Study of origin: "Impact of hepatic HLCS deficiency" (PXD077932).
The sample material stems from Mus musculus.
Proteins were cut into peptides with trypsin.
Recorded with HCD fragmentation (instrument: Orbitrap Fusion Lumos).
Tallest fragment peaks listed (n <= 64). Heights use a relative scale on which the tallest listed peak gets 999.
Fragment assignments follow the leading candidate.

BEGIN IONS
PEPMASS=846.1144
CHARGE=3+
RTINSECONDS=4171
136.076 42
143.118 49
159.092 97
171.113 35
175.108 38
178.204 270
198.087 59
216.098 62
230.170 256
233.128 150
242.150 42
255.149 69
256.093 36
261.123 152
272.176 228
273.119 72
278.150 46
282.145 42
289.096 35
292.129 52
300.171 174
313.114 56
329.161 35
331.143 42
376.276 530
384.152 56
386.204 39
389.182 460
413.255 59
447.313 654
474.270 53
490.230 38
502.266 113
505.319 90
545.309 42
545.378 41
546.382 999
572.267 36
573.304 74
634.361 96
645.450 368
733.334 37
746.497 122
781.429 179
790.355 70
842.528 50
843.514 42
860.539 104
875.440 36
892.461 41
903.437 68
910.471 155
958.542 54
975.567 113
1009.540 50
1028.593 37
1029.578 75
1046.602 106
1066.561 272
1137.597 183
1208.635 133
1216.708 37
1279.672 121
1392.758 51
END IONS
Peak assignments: 136.076: immonium Y, 143.118: int(GI-CO), 171.113: int(GI), 175.108: a2, 198.087: int(SQ-H2O), 216.098: int(SQ), 230.170: whole tag, 233.128: int(PY-CO), 242.150: int(QI), 261.123: int(PY), 273.119: int(SQG), 282.145: b3-H2O, 289.096: int(AC[+57.0215]G), 292.129: int(YQ), 331.143: int(C[+57.0215]GI), 376.276: y1, 386.204: int(GISQ), 389.182: int(PYQ), 447.313: y2, 490.230: int(TPYQ), 502.266: int(PYQI), 546.382: y3, 573.304: int(PYQIA), 645.450: y4, 733.334: int(PYQIAC[+57.0215]), 746.497: y5, 842.528: y6-H2O, 843.514: y6-NH3, 860.539: y6, 958.542: y7-NH3, 975.567: y7, 1028.593: y8-H2O, 1029.578: y8-NH3, 1046.602: y8, 1216.708: y10
Best candidate: TTPYQIAC[+57.0215]GISQGLADNTVVAK[+229.1629]
Confidence: 90%
Elemental formula: C107[13C]4H183N28[15N]O36S
Monoisotopic mass: 2535.3206 Da
Precursor mass error: +0.3 ppm
Intensity explained: 65%
Protein match: Threonine--tRNA ligase 1, cytoplasmic (Tars1, Q9D0R2)
Position in protein: 99-120
Species: Mus musculus
Stretches of unproven order: T1-Q12, G13-L14